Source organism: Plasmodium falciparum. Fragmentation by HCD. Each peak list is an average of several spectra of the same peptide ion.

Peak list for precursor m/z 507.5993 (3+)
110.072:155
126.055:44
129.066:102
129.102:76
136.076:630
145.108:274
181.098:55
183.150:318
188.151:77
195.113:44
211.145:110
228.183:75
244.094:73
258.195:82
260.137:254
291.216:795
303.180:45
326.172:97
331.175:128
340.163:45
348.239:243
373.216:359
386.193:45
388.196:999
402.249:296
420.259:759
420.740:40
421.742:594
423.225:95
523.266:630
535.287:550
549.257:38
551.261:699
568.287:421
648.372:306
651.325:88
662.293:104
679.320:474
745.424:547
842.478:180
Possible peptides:
#1 [iTRAQ4plex]-DAGYQPPLDEK[iTRAQ4plex], high, 99%
Monoisotopic mass: 1519.7762 Da
Intensity explained: 87%
Bond coverage: 10 of 10
Organism: Plasmodium falciparum
Order taken from the database: none
Peaks accounted for: 291.22 = y1; 420.26 = y2; 535.29 = y3; 648.37 = y4; 745.42 = y5; 373.22 = y5²⁺; 842.48 = y6; 421.74 = y6²⁺; 260.14 = b1; 331.18 = b2; 388.20 = b3; 551.26 = b4; 679.32 = b5; 402.25 = y2-H2O; 662.29 = b5-NH3; 303.18 = a2; 523.27 = a4; 651.33 = a5; 129.07 = internal AG; 183.15 = internal PL-CO; 195.11 = internal PP; 211.15 = internal PL; 326.17 = internal PLD; 423.23 = internal PPLD; 136.08 = Y immonium; 145.11 = intact tag